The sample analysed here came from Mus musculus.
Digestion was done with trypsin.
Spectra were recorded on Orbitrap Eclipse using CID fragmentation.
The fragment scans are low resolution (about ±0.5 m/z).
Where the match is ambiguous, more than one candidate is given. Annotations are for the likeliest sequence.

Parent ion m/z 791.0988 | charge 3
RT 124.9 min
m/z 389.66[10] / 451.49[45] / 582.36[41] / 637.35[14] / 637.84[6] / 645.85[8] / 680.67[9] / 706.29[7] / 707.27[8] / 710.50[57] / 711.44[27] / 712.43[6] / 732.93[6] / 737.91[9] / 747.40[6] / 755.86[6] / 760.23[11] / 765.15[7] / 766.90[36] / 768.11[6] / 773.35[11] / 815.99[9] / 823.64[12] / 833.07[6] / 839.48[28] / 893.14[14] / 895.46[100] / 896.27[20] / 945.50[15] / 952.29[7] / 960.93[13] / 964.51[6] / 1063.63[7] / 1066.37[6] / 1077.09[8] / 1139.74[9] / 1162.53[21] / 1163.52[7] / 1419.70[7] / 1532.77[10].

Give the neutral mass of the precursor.
Computed: 2370.275 Da. Method: (m/z − 1.00728) × 3.

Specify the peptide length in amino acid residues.
Residue count: 15.

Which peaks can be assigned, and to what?
  451.49 y1
  582.36 y2
  645.85 b9++ or y8-H2O++
  710.50 b10++
  711.44 y3
  712.43 y3 M+1
  766.90 b11++
  839.48 y4
  895.46 b13++
  960.93 b14++
  964.51 b6
  1162.53 b8
  1163.52 b8 M+1
  1419.70 b10
  1532.77 b11

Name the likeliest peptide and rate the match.
* (tmtpro)-LWGTSDVVQEIQEMK(tmtpro) | high

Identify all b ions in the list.
b6, b8, b10, b11, b13 and b14.

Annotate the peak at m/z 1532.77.
m/z 1532.77 is assigned as b11, that is, the first 11 residues (LWGTSDVVQEI), charge 1+.

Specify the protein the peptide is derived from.
Solute carrier family 2, facilitated glucose transporter member 3 (Slc2a3, P32037), residues 229 to 243.